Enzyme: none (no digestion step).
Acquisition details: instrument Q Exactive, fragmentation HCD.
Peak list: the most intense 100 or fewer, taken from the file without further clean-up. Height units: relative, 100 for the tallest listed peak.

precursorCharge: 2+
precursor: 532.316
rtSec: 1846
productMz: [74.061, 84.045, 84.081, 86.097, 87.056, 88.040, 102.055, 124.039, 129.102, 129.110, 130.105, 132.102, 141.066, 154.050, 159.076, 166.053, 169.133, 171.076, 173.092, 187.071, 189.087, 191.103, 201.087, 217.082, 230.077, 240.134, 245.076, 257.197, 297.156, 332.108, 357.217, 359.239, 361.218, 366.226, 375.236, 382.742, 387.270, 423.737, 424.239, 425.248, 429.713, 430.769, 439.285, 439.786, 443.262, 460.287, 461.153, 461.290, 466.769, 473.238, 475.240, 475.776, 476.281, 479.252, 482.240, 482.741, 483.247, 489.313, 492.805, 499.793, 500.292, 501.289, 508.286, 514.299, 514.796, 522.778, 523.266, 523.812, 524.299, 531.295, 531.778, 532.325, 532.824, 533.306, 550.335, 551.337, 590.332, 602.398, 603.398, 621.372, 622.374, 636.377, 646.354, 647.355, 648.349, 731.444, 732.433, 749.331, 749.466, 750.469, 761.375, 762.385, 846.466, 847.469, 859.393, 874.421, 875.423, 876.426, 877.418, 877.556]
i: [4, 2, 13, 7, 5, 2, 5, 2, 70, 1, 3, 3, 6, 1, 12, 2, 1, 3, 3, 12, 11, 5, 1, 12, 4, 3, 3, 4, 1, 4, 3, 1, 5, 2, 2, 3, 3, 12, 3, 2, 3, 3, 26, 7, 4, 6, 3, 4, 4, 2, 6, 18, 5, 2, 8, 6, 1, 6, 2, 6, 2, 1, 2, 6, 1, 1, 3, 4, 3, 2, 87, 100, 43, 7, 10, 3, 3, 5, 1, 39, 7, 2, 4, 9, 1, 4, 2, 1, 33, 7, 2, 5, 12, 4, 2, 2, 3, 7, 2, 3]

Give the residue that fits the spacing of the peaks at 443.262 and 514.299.
With a residue mass of 71.037, alanine (A) matches the gap of 71.037.

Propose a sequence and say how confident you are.
GEKKAYVRL
Reliability: 99%

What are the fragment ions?
immonium E-H2O	84.045
immonium K-NH3	84.081
immonium L/I	86.097
immonium E	102.055
y1	132.102
a2	159.076
b2	187.071
b3-H2O	297.156
y6++	375.236
y3	387.270
b4-H2O	425.248
y7-NH3++	430.769
y7++	439.285
y7++ isotope	439.786
b4	443.262
b8++	466.769
b5	514.299
y4-H2O	532.325
y4	550.335
y4 isotope	551.337
y5	621.372
y5 isotope	622.374
y6-NH3	732.433
y6	749.466
y6 isotope	750.469
y7	877.556
Further peaks fit a co-eluting peptide: GENDGETRAL, 2+, precursor 531.25. Ions: y3 359.239, y4 460.287, y6 646.354, y7 761.375, y8 875.423